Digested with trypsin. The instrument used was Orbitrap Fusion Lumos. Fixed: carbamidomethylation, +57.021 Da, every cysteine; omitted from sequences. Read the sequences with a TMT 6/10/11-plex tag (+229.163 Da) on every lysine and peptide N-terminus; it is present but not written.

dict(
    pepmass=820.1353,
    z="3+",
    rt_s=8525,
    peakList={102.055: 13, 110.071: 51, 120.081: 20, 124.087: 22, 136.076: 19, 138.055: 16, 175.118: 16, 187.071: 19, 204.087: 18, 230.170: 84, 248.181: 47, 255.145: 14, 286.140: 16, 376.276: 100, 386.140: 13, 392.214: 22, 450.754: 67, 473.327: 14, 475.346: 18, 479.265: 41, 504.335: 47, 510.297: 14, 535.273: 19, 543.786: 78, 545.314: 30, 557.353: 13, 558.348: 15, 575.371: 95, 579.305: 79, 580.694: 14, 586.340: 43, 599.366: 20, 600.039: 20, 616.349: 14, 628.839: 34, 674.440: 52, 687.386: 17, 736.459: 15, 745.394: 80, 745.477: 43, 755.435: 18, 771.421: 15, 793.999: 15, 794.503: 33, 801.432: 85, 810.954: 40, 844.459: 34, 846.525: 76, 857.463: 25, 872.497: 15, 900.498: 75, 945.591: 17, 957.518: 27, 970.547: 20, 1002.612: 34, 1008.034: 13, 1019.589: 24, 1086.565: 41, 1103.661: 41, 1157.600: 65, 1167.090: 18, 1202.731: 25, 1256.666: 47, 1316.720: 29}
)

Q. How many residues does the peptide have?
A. 20 amino acid residues.

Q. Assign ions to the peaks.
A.
376.276: y1
504.335: y2
575.371: y3
674.440: y4
745.477: y5
846.525: y6
945.591: y7
1002.612: y8
1103.661: y9
1202.731: y10
586.340: b3
687.386: b4
801.432: b5
900.498: b6
957.518: b7
1086.565: b8
1157.600: b9
1256.666: b10
558.348: a3
187.071: internal GE
286.140: internal VGE
102.055: Imm-E
230.170: whole tag

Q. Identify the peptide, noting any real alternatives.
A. EQVTNVGEAVVTGVTAVAQK
Est. probability: 99%
Could also be: none close

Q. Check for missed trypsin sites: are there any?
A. No missed sites.

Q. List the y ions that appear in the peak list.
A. y1, y2, y3, y4, y5, y6, y7, y8, y9 and y10.

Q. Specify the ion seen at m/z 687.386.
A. Peak at m/z 687.386, assigned b4: the first 4 residues (EQVT), charge 1+.